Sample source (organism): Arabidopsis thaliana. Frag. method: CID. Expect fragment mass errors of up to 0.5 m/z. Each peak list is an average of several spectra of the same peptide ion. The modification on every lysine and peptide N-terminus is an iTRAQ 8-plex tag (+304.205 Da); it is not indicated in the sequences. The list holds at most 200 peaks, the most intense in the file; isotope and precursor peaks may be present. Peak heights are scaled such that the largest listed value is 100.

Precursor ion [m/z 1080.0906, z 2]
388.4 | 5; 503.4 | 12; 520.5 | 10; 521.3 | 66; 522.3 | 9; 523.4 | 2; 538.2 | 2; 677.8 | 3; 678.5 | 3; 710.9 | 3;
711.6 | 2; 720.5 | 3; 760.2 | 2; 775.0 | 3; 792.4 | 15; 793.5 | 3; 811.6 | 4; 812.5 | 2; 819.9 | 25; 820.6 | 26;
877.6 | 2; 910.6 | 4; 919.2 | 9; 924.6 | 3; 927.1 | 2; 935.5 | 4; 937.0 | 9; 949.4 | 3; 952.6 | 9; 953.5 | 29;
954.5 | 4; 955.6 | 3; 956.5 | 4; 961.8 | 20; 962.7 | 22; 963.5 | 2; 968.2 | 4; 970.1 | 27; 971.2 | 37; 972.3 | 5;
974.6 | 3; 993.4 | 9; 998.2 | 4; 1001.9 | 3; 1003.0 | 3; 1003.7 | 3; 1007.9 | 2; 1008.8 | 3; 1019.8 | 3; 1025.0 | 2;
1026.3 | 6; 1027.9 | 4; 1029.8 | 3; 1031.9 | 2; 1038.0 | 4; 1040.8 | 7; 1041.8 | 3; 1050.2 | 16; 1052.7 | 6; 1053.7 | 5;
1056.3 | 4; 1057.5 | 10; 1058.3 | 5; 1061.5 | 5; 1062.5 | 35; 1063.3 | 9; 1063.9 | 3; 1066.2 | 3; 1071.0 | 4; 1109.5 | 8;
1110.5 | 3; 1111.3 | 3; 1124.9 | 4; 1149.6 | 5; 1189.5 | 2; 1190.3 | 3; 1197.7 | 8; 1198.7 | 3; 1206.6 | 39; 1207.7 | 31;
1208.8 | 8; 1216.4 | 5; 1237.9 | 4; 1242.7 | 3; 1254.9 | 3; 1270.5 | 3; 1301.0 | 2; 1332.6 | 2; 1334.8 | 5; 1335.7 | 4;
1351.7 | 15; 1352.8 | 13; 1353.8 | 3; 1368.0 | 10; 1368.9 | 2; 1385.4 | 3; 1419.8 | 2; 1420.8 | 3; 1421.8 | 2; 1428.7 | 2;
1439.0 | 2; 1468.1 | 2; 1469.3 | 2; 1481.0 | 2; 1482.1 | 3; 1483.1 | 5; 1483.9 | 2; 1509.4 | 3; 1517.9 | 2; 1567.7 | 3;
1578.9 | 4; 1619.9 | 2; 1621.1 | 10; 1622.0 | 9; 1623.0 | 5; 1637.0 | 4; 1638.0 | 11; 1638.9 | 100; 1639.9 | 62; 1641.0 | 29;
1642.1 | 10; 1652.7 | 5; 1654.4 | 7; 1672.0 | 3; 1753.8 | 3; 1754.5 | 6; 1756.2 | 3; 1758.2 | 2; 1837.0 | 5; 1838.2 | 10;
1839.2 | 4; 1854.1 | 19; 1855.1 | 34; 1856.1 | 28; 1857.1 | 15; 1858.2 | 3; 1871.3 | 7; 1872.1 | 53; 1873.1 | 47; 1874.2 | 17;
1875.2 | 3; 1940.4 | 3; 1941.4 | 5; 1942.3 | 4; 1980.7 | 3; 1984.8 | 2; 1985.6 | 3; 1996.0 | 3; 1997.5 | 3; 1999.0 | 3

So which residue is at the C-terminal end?
Arginine, written R.

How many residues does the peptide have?
A total of 14 residues.

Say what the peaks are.
y6 678.5
y7 792.4
y9 962.7
y10 1109.5
y11 1206.6
y12 1638.9
y12^2+ 819.9
b2 521.3
b3 953.5
b5 1197.7
b6 1254.9
b12 1872.1
y11-17 1189.5
b2-18 503.4
b12-18 1854.1
b2 iso1 522.3
y7 iso1 793.5
b3 iso1 954.5
y9 iso1 963.5
y10 iso1 1110.5
b5 iso1 1198.7
y11 iso1 1207.7
y12 iso1 1639.9
b12 iso1 1873.1

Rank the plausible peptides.
1. TDKPFGINGSMDLR: confident, 99%

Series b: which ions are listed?
b2, b3, b5, b6 and b12.